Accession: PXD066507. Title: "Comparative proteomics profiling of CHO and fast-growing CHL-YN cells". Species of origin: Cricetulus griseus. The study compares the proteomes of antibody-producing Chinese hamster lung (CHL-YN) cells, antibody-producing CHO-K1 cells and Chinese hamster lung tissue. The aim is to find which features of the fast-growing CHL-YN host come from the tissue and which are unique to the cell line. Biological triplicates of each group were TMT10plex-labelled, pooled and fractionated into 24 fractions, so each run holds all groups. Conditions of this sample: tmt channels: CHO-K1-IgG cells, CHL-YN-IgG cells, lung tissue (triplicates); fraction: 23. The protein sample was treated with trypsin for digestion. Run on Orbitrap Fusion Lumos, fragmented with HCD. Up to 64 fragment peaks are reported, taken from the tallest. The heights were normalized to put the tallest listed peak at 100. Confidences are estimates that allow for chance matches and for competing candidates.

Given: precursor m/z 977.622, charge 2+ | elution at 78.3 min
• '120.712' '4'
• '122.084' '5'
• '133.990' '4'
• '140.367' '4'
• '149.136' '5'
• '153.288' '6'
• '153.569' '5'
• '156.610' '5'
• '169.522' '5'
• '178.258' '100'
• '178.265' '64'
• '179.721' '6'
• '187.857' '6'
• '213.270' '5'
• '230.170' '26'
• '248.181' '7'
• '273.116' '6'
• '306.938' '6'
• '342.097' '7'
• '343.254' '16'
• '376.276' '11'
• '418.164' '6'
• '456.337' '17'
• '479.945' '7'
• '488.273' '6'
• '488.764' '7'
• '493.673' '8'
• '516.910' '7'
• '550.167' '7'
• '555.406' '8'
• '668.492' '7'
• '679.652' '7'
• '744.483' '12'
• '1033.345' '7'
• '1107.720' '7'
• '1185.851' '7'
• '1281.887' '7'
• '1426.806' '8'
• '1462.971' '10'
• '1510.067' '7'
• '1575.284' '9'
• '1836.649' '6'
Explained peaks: {"y1 +K[TMT6plex]": 376.276, "y5": 744.483, "b1 +[TMT6plex]-L": 343.254, "b2 +L": 456.337, "b3 +V": 555.406, "b4 +L": 668.492, "cleaved tag": 230.170}
Peptide candidates:
* [TMT6plex]-LLVLLATEQPLSAK[TMT6plex] 0.90
Chemical formula: C85[13C]8H162N18[15N]2O24
Monoisotopic mass: 1953.2280 Da
Bond coverage: 6 of 13
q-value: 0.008
Observed mass: 1953.229 Da
Residues whose order the peaks leave open: L5-Q9, P10-A13